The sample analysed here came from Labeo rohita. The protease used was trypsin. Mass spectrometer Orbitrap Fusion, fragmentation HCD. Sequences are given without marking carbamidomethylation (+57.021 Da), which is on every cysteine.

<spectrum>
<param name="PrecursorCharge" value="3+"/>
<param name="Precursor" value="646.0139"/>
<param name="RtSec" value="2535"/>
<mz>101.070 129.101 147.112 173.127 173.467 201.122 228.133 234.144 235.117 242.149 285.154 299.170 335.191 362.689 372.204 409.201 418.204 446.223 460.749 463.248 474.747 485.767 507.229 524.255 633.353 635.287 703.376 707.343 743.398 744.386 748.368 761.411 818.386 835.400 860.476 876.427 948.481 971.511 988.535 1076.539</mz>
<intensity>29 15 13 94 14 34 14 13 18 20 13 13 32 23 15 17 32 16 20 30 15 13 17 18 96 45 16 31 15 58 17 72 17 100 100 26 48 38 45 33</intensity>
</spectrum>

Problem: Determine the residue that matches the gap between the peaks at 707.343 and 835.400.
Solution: A difference of 128.057 is observed; it matches glutamine (Q), residue mass 128.059.

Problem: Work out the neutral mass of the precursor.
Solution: Using (m/z − 1.00728) × 3, the mass is 1935.020 Da.

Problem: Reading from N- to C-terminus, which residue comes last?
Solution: Lysine, written K.

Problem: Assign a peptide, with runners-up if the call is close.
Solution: {"SLPHSGQQLQVQGIQTSK": "99%"}

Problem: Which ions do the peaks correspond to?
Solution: 147.112 = y1 +K, 234.144 = y2 +S, 335.191 = y3 +T, 463.248 = y4 +Q, 633.353 = y6 +GI, 761.411 = y7 +Q, 860.476 = y8 +V, 988.535 = y9 +Q, 201.122 = b2 +SL, 707.343 = b7, 835.400 = b8 +Q, 418.204 = b8^2+, 948.481 = b9 +L, 474.747 = b9^2+, 1076.539 = b10 +Q, 129.101 = y1-H2O, 446.223 = y4-NH3, 743.398 = y7-H2O, 744.386 = y7-NH3, 372.204 = y7-H2O^2+, 971.511 = y9-NH3, 485.767 = y9-H2O^2+, 409.201 = b8-H2O^2+, 173.127 = a2, 228.133 = QV internal, 235.117 = PH internal, 242.149 = QL internal, 285.154 = VQG internal, 299.170 = QGI internal, 507.229 = PHSGQ internal, 635.287 = PHSGQQ internal, 101.070 = Imm-Q

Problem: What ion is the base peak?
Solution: It is y8 at m/z 860.476: the last 8 residues (VQGIQTSK), charge 1+.

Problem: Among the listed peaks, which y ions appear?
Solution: y1, y2, y3, y4, y6, y7, y8 and y9.

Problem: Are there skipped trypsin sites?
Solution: Count: 0.

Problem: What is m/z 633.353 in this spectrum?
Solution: mz=633.353; ion=y6; description=the last 6 residues (GIQTSK), charge 1+